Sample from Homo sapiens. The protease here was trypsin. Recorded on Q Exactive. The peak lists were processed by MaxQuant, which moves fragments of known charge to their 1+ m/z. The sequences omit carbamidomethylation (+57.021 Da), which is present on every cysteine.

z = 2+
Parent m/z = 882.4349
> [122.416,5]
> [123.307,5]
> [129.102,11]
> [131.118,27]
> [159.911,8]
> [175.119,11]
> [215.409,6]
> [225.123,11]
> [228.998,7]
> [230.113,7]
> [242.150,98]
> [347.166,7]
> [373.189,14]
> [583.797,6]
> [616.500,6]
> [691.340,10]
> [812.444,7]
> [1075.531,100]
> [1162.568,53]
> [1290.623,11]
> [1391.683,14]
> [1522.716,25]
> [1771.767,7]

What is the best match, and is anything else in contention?
IQMTQSPSSLSASVGDR (firm, 99%)

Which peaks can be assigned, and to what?
175.119 = y1 | 225.123 = b2-17 | 230.113 = internal TQ | 242.150 = b2 | 347.166 = y3 | 373.189 = b3 | 691.340 = y7 | 1075.531 = y11 | 1162.568 = y12 | 1290.623 = y13 | 1391.683 = y14 | 1522.716 = y15